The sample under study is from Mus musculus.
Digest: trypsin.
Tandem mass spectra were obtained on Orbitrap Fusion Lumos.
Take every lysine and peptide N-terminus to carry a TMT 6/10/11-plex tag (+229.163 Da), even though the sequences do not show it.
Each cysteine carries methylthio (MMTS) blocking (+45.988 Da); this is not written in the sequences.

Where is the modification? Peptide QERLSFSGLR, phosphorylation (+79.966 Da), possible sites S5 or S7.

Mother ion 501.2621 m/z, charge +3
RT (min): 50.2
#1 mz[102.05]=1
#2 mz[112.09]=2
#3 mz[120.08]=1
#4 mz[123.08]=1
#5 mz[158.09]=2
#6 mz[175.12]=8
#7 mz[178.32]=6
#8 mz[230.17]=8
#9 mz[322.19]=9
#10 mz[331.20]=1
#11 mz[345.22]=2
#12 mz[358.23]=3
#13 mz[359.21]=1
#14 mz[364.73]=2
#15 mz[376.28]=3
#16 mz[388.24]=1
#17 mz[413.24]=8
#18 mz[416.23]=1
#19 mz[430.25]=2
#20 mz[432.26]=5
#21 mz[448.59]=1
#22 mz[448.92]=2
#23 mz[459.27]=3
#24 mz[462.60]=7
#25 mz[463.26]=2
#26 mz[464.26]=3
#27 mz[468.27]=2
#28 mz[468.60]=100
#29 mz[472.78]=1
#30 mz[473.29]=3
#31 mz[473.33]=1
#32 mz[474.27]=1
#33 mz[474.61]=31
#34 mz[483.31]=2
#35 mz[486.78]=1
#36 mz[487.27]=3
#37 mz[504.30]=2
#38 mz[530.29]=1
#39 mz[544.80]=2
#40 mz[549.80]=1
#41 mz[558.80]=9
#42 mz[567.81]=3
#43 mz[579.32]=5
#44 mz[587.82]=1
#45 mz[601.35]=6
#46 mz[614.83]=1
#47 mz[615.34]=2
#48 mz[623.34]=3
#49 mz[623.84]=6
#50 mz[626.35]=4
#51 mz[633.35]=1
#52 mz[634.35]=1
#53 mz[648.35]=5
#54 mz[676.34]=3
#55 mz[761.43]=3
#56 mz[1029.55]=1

The modification must be on S5, not on S7, to fit y4 at 432.26 and y5 at 579.32. QERLS[Phospho]FSGLR, modified at S5.

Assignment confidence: 99%
Fragment ions: y1 +R 175.12 | y3 +GL 345.22 | y4 +S 432.26 | y5 +F 579.32 | b1 +Q 358.23 | b2 +E 487.27 | b3 2+ +R 322.19 | y1-NH3 158.09 | y6-H3PO4 648.35 | y7-H3PO4 761.43 | b3-NH3 626.35 | b5-H3PO4 2+ 413.24 | b6-H3PO4 2+ 486.78 | b7-H3PO4 2+ 530.29 | b8-H3PO4 2+ 558.80 | b9-H3PO4 2+ 615.34 | a2 459.27 | precursor-H3PO4 3+ 468.60 | E immonium 102.05 | R-NH3 immonium 112.09 | F immonium 120.08 | cleaved tag 230.17